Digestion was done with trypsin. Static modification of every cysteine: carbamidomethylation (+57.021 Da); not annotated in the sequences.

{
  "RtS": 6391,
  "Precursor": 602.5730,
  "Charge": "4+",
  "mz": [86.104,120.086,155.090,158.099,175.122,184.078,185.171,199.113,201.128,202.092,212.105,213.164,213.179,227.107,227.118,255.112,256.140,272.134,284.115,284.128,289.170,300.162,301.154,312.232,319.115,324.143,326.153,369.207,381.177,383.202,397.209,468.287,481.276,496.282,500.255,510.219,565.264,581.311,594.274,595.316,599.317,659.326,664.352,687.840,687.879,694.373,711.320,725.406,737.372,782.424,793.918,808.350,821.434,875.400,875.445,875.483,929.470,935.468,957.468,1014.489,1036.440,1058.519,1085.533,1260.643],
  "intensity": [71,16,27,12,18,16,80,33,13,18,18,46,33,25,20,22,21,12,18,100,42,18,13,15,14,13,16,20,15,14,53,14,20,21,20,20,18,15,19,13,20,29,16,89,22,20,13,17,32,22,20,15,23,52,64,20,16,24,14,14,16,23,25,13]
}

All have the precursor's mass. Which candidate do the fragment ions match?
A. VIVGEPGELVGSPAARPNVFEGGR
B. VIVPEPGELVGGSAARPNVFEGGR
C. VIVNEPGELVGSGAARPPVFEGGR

Which one? B, VIVPEPGELVGGSAARPNVFEGGR. b and y ions matched to peaks: 7 for A, 14 for B and 6 for C.

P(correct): 99%
Assignments:
175.122  y1
185.171  a2
213.164  b2
272.134  y3-NH3
284.128  internal EPG
289.170  y3
301.154  internal VGGS
312.232  b3
381.177  y7-NH3 2+
397.209  internal PGEL
496.282  internal PGELV
510.219  internal PEPGE
565.264  y5
659.326  y13 2+
664.352  y6
687.840  y14 2+
737.372  y15 2+
793.918  y16 2+
821.434  b8
875.445  y8
935.468  y19 2+
1014.489  y9-NH3
1085.533  y10-NH3
1260.643  y12